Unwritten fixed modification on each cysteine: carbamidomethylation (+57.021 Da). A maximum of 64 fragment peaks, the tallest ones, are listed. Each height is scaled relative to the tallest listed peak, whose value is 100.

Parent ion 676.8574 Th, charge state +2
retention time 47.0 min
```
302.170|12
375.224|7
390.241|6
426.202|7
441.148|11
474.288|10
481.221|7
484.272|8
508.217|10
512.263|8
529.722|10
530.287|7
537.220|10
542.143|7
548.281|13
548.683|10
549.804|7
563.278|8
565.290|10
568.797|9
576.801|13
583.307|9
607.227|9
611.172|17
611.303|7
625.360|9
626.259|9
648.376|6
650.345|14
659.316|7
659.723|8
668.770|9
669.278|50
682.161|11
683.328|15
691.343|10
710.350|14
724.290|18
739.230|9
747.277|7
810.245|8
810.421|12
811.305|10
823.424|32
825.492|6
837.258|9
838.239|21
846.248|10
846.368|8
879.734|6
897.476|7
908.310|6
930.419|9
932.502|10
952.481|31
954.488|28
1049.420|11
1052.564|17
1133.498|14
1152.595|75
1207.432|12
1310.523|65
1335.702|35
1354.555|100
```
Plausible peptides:
1. TVTVELFTWEK | 99%
Elemental formula: C64H97N13O19
Precursor error: -1.6 ppm
Bonds covered: 6 of 10
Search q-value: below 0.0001
Protein: S-adenosylmethionine synthase (metK, A5FJU1)
Neutral mass: 1351.700 Da
Peak assignments: y4 at 563.278, y5 +F at 710.350, y6 +L at 823.424, y7 +E at 952.481, y9 +TV at 1152.595, y9(2+) at 576.801, b3 +TVT at 302.170, b5 +VE at 530.287, b5-H2O at 512.263, b6-H2O at 625.360

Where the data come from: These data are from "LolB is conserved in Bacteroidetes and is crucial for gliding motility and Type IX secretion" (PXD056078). This sample is of Flavobacterium johnsoniae origin. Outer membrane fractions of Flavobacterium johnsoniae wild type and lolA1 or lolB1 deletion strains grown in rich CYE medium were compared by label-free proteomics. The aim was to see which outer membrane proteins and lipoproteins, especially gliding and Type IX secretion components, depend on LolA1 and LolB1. The protease here was trypsin. MS instrument: timsTOF Pro.